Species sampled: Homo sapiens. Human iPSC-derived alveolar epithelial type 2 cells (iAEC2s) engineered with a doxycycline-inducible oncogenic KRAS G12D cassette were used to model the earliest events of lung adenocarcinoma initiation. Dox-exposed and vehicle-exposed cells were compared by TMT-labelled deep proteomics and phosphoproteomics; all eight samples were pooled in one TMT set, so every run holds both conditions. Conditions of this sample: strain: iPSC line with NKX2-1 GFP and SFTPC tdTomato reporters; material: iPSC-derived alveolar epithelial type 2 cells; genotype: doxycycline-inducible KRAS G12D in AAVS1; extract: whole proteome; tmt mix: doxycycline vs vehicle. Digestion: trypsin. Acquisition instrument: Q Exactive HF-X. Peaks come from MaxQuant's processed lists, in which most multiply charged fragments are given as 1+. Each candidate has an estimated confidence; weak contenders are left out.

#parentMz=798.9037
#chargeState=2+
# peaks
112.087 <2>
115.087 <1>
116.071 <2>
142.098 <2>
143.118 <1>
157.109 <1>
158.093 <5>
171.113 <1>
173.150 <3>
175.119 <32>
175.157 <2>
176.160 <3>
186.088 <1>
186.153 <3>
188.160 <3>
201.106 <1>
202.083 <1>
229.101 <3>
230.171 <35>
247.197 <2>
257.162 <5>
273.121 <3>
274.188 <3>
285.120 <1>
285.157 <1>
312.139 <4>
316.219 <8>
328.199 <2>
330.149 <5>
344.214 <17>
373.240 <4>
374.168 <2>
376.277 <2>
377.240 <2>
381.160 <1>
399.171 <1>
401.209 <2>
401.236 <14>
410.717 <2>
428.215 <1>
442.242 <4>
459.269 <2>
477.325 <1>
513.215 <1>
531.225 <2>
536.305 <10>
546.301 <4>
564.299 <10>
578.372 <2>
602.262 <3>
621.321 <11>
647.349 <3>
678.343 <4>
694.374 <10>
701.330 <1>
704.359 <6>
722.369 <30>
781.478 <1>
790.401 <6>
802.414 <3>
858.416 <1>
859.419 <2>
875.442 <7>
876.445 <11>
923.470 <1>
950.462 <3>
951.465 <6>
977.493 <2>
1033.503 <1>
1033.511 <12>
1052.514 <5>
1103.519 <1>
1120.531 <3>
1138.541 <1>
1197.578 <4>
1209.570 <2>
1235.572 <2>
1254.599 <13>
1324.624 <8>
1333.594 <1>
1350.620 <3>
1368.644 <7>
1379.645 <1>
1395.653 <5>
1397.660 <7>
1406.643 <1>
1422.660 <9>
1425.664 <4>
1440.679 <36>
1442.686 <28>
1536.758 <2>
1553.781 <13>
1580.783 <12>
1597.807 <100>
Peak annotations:
mz,ion
175.119,y(1) +R
274.188,y(2) +V
459.269,y(4) +NA
546.301,y(5) +S
647.349,y(6) +T
875.442,y(8) +PM
1033.511,y(10) +GT
344.214,b(1) +[TMT6plex]-N
401.236,b(2) +G
564.299,b(3) +Y
621.321,b(4) +G
722.369,b(5) +T
950.462,b(7) +PM
1138.541,b(9) +TS
157.109,y(1)-H2O
158.093,y(1)-NH3
257.162,y(2)-NH3
328.199,y(3)-NH3
442.242,y(4)-NH3
858.416,y(8)-NH3
704.359,b(5)-H2O
1033.503,b(8)-H2O
1120.531,b(9)-H2O
316.219,a(1)
373.240,a(2)
536.305,a(3)
694.374,a(5)
273.121,int(SNA)
285.157,int(NAV)
312.139,int(TPM-H2O)
330.149,int(TPM)
374.168,int(TSNA)
531.225,int(PMTSN)
602.262,int(PMTSNA)
112.087,immonium R-NH3
230.171,whole tag
Proposed peptide: [TMT6plex]-NGYGTPMTSNAVR
Match confidence: 99%
Modified residues: a TMT 6/10/11-plex tag on the N-terminus
Chemical formula: C64[13C]4H110N19[15N]O22S
Calculated mass: 1595.7929 Da
Intensity explained: 44%
Backbone bonds with an ion: 10 of 12
From protein: Junctional adhesion molecule A (F11R, Q9Y624)
Taxon: Homo sapiens
Measured neutral mass: 1595.793 Da
Stretches of unproven order: P6-M7, N10-A11